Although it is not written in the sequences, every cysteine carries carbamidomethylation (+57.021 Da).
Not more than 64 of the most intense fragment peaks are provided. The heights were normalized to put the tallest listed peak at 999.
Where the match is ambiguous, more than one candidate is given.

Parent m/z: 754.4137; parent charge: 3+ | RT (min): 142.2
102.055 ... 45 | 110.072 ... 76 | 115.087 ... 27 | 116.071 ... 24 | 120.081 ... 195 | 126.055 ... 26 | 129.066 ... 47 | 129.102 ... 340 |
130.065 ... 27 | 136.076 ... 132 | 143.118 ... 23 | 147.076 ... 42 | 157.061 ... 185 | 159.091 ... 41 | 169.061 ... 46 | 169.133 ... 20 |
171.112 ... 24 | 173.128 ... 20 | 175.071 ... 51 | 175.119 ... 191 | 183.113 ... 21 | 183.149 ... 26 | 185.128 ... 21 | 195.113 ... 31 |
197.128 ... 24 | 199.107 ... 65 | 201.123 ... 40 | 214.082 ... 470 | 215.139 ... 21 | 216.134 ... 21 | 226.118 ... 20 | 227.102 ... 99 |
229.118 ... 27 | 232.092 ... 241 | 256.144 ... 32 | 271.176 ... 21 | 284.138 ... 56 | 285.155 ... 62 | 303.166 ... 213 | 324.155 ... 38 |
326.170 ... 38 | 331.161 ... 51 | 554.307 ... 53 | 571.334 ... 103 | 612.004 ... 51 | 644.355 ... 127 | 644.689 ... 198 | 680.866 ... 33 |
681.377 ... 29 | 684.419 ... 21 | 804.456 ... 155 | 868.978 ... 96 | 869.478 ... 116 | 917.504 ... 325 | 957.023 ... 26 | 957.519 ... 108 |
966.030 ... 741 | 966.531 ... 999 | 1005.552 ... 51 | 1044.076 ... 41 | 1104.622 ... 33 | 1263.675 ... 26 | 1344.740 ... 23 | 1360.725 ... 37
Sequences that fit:
#1 SSGVPPEVFTRVSSFLPWIR: 99%
PTMs: none | Elemental formula: C106H161N27O28 | Monoisotopic mass: 2260.2004 Da | Matched intensity: 77% | Bonds covered: 11 of 19 | Order taken from the database: V8-R11, S13-F15, P17-I19
Fragment assignments: 102.055 E immonium | 120.081 F immonium | 147.076 a2 | 157.061 b2-H2O | 159.091 W immonium | 169.133 internal VP-CO | 175.071 b2 | 175.119 y1 | 195.113 internal PP | 197.128 internal VP | 199.107 internal PE-CO | 201.123 internal EV-CO | 214.082 b3-H2O | 227.102 internal PE | 229.118 internal EV | 232.092 b3 | 256.144 internal PW-CO | 271.176 y2-NH3 | 284.138 internal PW | 303.166 a4 | 324.155 internal PPE | 326.170 internal PEV | 331.161 b4 | 554.307 y4-NH3 | 571.334 y4 | 684.419 y5 | 804.456 y13++ | 868.978 y14++ | 869.478 y14++ 13C | 917.504 y15++ | 957.023 y16-H2O++ | 957.519 y16-NH3++ | 966.030 y16++ | 966.531 y16++ 13C | 1005.552 y8 | 1044.076 y18++ | 1104.622 y9 | 1344.740 y11-NH3

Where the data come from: Sample: Homo sapiens. Recorded for this sample: method: Q Exactive, nanoUPLC C18, data-dependent MS/MS; material: archaeological dental calculus; extract: FASP tryptic peptides. The digest was prepared with trypsin. Fragmentation | HCD.